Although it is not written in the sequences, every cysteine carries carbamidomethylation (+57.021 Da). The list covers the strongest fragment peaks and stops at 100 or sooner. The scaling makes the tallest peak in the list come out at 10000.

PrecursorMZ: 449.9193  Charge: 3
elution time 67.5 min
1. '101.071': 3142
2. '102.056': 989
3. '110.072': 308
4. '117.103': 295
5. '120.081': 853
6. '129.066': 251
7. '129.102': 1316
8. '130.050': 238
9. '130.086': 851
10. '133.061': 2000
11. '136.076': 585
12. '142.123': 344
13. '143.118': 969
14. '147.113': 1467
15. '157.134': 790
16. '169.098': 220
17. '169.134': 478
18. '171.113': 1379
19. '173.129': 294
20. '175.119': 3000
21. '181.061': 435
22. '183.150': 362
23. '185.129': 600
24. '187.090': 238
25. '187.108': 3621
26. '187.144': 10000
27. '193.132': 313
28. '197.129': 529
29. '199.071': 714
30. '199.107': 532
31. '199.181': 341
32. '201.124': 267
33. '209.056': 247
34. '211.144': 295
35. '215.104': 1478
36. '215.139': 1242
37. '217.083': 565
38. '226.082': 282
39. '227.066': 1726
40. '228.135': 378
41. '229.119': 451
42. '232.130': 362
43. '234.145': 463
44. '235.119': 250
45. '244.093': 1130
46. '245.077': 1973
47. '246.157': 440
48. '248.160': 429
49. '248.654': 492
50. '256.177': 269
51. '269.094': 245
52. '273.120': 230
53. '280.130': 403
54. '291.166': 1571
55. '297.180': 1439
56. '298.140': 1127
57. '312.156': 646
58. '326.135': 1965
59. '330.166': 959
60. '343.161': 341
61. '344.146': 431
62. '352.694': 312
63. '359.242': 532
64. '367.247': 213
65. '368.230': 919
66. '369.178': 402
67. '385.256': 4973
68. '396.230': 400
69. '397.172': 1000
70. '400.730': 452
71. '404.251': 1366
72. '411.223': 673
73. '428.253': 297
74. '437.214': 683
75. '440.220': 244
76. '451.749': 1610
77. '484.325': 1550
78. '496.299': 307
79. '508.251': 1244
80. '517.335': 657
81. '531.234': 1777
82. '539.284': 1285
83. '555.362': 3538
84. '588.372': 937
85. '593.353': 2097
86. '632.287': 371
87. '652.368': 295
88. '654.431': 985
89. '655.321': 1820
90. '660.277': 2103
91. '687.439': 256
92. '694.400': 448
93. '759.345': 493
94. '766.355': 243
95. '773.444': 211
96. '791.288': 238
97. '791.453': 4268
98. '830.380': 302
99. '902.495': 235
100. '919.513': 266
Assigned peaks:
- imm(Q), 101.071
- imm(H), 110.072
- y1, 175.119
- a2, 187.144
- b2-H2O, 197.129
- b2, 215.139
- y2, 246.157
- y4^2+, 248.654
- y5^2+, 297.180
- b3-H2O, 312.156
- b3, 330.166
- internal-DVQ, 343.161
- y3, 359.242
- y7^2+, 396.230
- b4-H2O, 411.223
- y8-NH3^2+, 451.749
- y4, 496.299
- b5-H2O, 539.284
- y5, 593.353
- y6, 694.400
- y7-H2O, 773.444
- y7, 791.453
- y8, 919.513
Sequence: TLDVQPTPHLAR
ID confidence: 99%
Modified residues: none
Molecular formula: C59H98N18O18
Monoisotopic mass: 1346.7306 Da
Error: +4.0 ppm
Explained intensity: 35%
Bonds covered: 10 of 11
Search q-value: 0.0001
Stretches of unproven order: T1-L2

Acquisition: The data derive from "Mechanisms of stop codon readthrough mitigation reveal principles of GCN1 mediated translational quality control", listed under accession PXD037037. Organisms in this study: Caenorhabditis elegans and Homo sapiens. For digestion, trypsin was used. Run on Q Exactive HF, fragmented with HCD.